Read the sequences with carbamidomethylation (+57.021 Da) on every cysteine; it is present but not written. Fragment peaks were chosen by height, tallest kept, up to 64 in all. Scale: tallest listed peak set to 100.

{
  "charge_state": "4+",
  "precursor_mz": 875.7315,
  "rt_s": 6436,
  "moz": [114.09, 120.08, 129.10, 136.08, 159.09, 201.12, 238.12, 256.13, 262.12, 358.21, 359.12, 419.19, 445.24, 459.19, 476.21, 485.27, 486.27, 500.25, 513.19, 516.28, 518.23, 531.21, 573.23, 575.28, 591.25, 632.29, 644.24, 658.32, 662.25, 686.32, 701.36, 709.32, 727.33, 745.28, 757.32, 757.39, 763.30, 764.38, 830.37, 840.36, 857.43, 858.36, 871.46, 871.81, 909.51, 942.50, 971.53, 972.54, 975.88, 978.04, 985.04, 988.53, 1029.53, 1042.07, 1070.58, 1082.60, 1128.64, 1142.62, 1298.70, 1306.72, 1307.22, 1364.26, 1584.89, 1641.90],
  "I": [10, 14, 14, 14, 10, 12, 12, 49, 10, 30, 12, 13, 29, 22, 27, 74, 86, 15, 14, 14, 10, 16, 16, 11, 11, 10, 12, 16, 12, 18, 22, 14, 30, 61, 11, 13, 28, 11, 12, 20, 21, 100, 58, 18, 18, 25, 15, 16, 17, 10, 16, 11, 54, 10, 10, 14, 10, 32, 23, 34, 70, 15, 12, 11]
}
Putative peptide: (+42.01)-VNYGVTVLPTFKGQPSKPFVGVLSAGINAASPNK
Certainty: 40%
Competing matches: none
Observed mass: 3498.897 Da
Fragment matches:
mz,ion
114.09,a1
120.08,imm F
129.10,y1-H2O
136.08,imm Y
238.12,b2-H2O
256.13,b2
358.21,y3
419.19,b3
445.24,y4
459.19,b4-NH3
476.21,b4
516.28,y5
575.28,b5
658.32,b6-H2O
701.36,y7
757.39,b7-H2O
871.46,y9
942.50,y10
975.88,y29^3
1029.53,y11
1142.62,y12
1298.70,y14
1306.72,y26^2
1307.22,y26^2 isotope
1641.90,y17

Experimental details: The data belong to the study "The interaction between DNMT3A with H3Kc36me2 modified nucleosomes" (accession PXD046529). Derived from Homo sapiens. Experimental condition: material: recombinant DNMT3A1 (1-427) in complex with H3Kc36me2 nucleosomes; treatment: EDC/sulfo-NHS cross-linking; extract: gel bands above DNMT3A1 1-427, tryptic digest. The digestion used trypsin. The measurements were made on Orbitrap Fusion Lumos.